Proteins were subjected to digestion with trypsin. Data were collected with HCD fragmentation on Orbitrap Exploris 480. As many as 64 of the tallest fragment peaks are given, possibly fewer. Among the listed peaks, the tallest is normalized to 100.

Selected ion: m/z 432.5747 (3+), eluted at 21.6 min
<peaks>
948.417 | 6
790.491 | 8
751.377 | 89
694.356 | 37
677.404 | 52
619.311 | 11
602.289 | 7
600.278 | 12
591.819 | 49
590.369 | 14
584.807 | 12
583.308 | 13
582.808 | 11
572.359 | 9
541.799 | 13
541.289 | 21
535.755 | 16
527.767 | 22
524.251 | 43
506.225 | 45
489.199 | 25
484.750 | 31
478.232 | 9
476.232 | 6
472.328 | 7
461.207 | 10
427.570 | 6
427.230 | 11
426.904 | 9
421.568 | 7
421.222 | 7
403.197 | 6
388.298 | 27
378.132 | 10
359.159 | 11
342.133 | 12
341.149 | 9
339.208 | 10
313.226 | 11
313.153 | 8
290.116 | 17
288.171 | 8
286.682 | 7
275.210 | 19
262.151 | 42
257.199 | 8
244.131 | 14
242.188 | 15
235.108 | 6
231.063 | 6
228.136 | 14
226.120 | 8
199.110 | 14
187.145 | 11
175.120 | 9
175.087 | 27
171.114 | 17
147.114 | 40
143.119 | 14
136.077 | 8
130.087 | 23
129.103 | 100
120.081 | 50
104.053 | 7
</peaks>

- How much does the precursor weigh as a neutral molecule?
  Neutral mass: 1294.702 Da; formula: (m/z − 1.00728) × 3.

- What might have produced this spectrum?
  1) KDDFLSW[+15.9949]LKK - 90%

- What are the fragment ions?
  - y1-18, 129.103
- y5, 677.404
- F immonium, 120.081
- b4, 506.225
- y1, 147.114
- y3, 388.298
- b4-17, 489.199
- y1-17, 130.087
- y2, 275.210
- b2, 244.131
- y4, 590.369
- b3-17, 342.133
- b3, 359.159
- b5, 619.311
- internal-DDF, 378.132
- y5^2, 339.208
- y4-18, 572.359
- b3-18, 341.149
- a4, 478.232
- precursor-17^3, 426.904
- b2-18, 226.120
- y6, 790.491
- y2-18, 257.199
- b5-17, 602.289